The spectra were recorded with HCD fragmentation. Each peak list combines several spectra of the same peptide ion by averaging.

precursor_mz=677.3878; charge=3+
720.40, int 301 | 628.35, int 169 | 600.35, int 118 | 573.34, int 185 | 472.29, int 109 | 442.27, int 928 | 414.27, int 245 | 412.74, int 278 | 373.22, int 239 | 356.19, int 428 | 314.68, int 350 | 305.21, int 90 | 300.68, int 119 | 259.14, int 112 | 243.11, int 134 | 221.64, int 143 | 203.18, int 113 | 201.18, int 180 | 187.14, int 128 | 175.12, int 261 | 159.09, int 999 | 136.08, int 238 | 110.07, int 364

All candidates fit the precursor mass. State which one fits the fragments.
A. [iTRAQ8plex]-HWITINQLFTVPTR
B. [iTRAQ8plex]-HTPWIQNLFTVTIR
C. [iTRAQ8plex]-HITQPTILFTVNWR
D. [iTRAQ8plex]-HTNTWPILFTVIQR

It is A, [iTRAQ8plex]-HWITINQLFTVPTR.

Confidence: 0.99
Peak assignments: y1 (175.12), y3 (373.22), y4 (472.29), y5 (573.34), y6 (720.40), b1 (442.27), b1^2 (221.64), b2 (628.35), b2^2 (314.68), y2-17 (259.14), y3-17 (356.19), b4-18^2 (412.74), a1 (414.27), a2 (600.35), int NQ (243.11), immonium H (110.07), immonium W (159.09), cleaved tag (305.21)